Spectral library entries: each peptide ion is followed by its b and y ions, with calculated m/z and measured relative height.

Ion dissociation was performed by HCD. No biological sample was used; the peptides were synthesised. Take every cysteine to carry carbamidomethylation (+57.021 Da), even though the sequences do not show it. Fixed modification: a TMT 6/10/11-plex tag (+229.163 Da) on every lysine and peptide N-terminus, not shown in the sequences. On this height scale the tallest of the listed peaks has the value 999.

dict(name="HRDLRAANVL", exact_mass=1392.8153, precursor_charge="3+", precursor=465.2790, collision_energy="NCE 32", peak_mz=np.array([132.102,231.170,262.169,319.682,367.229,454.275,489.793,514.304,525.312,582.333,631.868,638.357,643.389,756.473,871.500]), relInt=np.array([362,72,87,304,43,58,29,29,72,999,188,87,29,130,43]), ion=["y1","y2","b2++","b3++","b1","b5++","b6++","y9++","b7++","b8++","b9++","b3","y6","y7","y8"])

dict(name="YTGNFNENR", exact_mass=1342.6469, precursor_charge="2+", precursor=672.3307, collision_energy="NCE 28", peak_mz=np.array([175.119,289.162,393.234,418.204,494.281,532.247,551.303,665.346,679.316,793.359,812.414,850.380,926.457,951.428,1055.500,1169.542]), relInt=np.array([290,999,360,20,160,30,70,230,50,20,140,150,110,300,490,150]), ion=["y1","y2","b1","y3","b2","y4","b3","b4","y5","y6","b5","y7","b6","y8","b7","b8"])

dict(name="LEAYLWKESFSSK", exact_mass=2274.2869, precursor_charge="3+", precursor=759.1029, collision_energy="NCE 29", peak_mz=np.array([343.254,376.276,472.297,543.334,550.340,635.874,681.913,697.408,706.397,728.914,746.434,784.440,785.456,789.950,819.481,866.987,902.506,913.483,967.027]), relInt=np.array([999,500,999,999,999,500,999,500,999,999,999,999,999,500,999,500,999,999,999]), ion=["b1","y1","b2","b3","y3","y7++","b7++","y4","b4","y8++","b8++","y5","y9++","b9++","b5","y10++","y11++","y6","y12++"])

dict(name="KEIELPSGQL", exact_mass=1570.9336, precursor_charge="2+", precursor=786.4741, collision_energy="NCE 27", peak_mz=np.array([260.160,317.182,501.267,536.344,584.871,587.428,614.351,628.387,656.897,716.471,720.927,743.393,829.555,958.597,1071.681,1255.766,1312.788]), relInt=np.array([30,10,549,320,100,30,100,190,120,40,999,20,60,150,450,30,40]), ion=["y2","y3","y5","b5++","b6++","b1","y6","b7++","b8++","b2","b9++","y7","b3","b4","b5","b7","b8"])

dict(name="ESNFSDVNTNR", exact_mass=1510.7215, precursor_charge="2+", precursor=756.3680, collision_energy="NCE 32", peak_mz=np.array([175.119,289.162,359.213,390.210,446.245,504.252,560.288,603.321,707.356,718.348,794.388,805.380,909.415,952.448,1008.484,1066.491,1122.526,1153.523,1223.574,1337.617]), relInt=np.array([290,60,340,50,100,70,180,999,140,60,90,100,899,80,180,70,110,220,40,90]), ion=["y1","y2","b1","y3","b2","y4","b3","y5","b4","y6","b5","y7","b6","y8","b7","y9","b8","y10","b9","b10"])

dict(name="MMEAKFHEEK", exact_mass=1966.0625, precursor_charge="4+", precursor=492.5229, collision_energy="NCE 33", peak_mz=np.array([361.211,376.276,386.214,425.920,445.244,449.599,459.748,488.258,492.613,505.318,525.298,531.272,536.294,598.832,621.294,634.361,638.377,667.362,673.895,692.331,738.417,771.420,918.488]), relInt=np.array([40,290,220,20,160,120,40,629,200,450,709,120,30,999,110,529,10,170,10,20,10,50,10]), ion=["b1","y1","y4++","y6+++","b7+++","y7+++","y5++","b8+++","y8+++","y2","b5++","b9+++","y9+++","b6++","b3","y3","y6++","b7++","y7++","b4","y8++","y4","y5"])

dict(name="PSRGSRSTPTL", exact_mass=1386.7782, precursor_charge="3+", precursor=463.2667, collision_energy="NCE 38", peak_mz=np.array([132.102,233.150,285.682,330.202,357.708,414.255,435.759,529.799,818.437]), relInt=np.array([999,266,733,666,133,333,200,133,400]), ion=["y1","y2","b3++","y3","b5++","b2","b6++","b8++","y8"])

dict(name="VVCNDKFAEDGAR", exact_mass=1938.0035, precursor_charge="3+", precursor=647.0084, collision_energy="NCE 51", peak_mz=np.array([175.119,246.156,303.178,329.239,418.204,428.307,547.247,587.836,588.338,618.284,661.371,702.381,765.353,817.408]), relInt=np.array([739,40,999,519,120,230,30,50,90,50,10,30,40,140]), ion=["y1","y2","y3","b1","y4","b2","y5","b6++","b3","y6","b7++","b4","y7","b5"])

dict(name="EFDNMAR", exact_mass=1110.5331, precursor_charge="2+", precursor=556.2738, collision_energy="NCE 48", peak_mz=np.array([175.119,246.156,359.213,377.197,491.239,506.281,606.266,621.308,735.351,753.335,866.392]), relInt=np.array([969,130,490,80,619,190,50,999,480,90,30]), ion=["y1","y2","b1","y3","y4","b2","y5","b3","b4","y6","b5"])

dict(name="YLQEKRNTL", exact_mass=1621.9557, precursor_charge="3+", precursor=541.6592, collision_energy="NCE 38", peak_mz=np.array([132.102,233.150,393.234,430.779,495.301,503.294,506.318,559.330,560.842,615.872,634.376,763.419,1117.653]), relInt=np.array([91,159,613,999,68,91,545,182,636,409,409,545,91]), ion=["y1","y2","b1","y5++","y6++","y4","b2","y7++","b5++","y8++","b3","b4","y7"])

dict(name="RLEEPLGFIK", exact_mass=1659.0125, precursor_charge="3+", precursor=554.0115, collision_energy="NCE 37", peak_mz=np.array([193.639,245.184,250.181,314.703,318.718,376.276,379.224,386.271,427.750,452.297,484.292,489.360,499.355,512.803,586.337,628.398,636.428,642.879,693.450,757.441,806.534,854.493,903.586,967.577,1024.599,1032.629,1171.667,1284.751]), relInt=np.array([70,20,10,410,10,959,709,60,929,30,310,729,10,390,220,80,250,60,999,220,180,20,280,60,160,20,80,20]), ion=["b1++","y2++","b2++","b3++","y3++","y1","b4++","b1","b5++","y6++","b6++","y2","b2","b7++","b8++","b3","y3","b9++","y4","b4","y5","b5","y6","b6","b7","y7","b8","b9"])